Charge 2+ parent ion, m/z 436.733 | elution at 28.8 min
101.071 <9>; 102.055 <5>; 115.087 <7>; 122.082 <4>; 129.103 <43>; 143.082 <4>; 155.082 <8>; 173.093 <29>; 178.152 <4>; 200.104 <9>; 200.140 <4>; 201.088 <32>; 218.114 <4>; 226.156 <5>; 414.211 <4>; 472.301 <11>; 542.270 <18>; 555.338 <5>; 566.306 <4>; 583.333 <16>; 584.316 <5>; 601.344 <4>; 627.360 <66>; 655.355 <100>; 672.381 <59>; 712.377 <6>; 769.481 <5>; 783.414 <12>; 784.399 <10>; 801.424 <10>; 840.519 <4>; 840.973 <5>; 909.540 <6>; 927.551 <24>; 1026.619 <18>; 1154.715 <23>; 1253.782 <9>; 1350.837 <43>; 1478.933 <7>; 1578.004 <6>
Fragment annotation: imm. Q 101.071 | imm. E 102.055 | a2 173.093 | y2-H2O 200.104 | b2 201.088 | y2 218.114 | b4 414.211 | b6 542.270 | a7 627.360 | b7 655.355 | y7 672.381 | b8 783.414 | y8-NH3 784.399 | y8 801.424
Proposed sequence: AEGRAGLQA, 0.99
Formula: C35H61N13O13
Share of listed intensity explained: 57%
Bonds covered: 6 of 8
Protein match: Serine/threonine-protein kinase MRCK gamma (CDC42BPG, Q6DT37)
Location: 499-507
Taxon: Homo sapiens
Observed mass: 871.451 Da

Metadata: The sample under study is from Homo sapiens. Sample conditions: strain: HCT116; material: colon cancer cells. No protease digestion was performed before the peptides were measured. Instrument | Orbitrap Fusion Lumos.